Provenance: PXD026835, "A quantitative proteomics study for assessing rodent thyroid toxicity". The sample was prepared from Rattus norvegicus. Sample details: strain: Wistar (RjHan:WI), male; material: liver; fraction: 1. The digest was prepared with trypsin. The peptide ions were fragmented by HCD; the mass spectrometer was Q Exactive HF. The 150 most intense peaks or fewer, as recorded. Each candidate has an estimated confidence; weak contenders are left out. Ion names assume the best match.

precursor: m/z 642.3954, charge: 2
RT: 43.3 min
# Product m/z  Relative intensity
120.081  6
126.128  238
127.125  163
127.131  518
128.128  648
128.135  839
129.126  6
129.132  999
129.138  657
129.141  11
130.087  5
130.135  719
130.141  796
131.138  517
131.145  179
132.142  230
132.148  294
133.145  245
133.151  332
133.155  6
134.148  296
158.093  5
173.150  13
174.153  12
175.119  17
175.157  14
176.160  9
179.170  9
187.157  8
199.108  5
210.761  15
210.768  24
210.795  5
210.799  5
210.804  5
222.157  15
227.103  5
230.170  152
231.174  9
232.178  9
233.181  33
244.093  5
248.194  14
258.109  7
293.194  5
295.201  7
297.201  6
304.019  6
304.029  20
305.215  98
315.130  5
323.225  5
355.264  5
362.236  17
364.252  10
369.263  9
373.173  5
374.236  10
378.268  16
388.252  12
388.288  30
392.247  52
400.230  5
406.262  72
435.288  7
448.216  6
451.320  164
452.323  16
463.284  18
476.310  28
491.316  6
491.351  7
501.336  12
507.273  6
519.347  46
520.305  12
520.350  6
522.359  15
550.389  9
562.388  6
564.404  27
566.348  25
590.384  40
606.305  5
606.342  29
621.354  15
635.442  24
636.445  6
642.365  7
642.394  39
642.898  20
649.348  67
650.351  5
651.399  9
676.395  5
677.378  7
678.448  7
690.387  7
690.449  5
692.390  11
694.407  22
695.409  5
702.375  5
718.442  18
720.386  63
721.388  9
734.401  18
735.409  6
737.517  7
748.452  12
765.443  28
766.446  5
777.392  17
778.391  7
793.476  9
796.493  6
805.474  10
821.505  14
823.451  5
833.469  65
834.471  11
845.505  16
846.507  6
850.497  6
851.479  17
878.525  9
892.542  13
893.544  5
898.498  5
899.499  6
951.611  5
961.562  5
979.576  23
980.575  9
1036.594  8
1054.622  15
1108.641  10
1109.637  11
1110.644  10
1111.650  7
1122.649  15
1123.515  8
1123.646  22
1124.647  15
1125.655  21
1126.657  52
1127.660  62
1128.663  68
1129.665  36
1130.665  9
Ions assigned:
m/z 129.132: reporter ion
m/z 128.135: reporter ion
m/z 130.141: reporter ion
m/z 130.135: reporter ion
m/z 129.138: reporter ion
m/z 128.128: reporter ion
m/z 127.131: reporter ion
m/z 131.138: reporter ion
m/z 133.151: reporter ion
m/z 134.148: reporter ion
m/z 132.148: reporter ion
m/z 133.145: reporter ion
m/z 126.128: reporter ion
m/z 132.142: reporter ion
m/z 131.145: reporter ion
m/z 451.320: y1
m/z 127.125: reporter ion
m/z 305.215: intact tag
m/z 649.348: b4
m/z 833.469: b6
m/z 720.386: b5
m/z 392.247: b1
m/z 642.394: p^2
m/z 564.404: y2
m/z 635.442: y3
m/z 642.898: p^2 M+1
m/z 463.284: b2
m/z 452.323: y1 M+1
m/z 621.354: a4
m/z 821.505: y5
m/z 892.542: y6
m/z 520.305: b3
m/z 834.471: b6 M+1
m/z 129.141: reporter ion
m/z 692.390: a5
m/z 805.474: a6
m/z 374.236: y4-NH3^2
m/z 364.252: a1
m/z 721.388: b5 M+1
m/z 435.288: a2
m/z 258.109: internal-AGE
m/z 133.155: reporter ion
m/z 636.445: y3 M+1
m/z 129.126: reporter ion
m/z 650.351: b4 M+1
m/z 702.375: b5-H2O
m/z 893.544: y6 M+1
Candidate: [+304.2071]-SAGEALK[+304.2071]
How sure: secure, 99%
PTMs: a TMTpro tag on the N-terminus and a TMTpro tag on K7 | Theoretical neutral mass: 1282.7742 Da | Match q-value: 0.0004 | Order taken from the database: none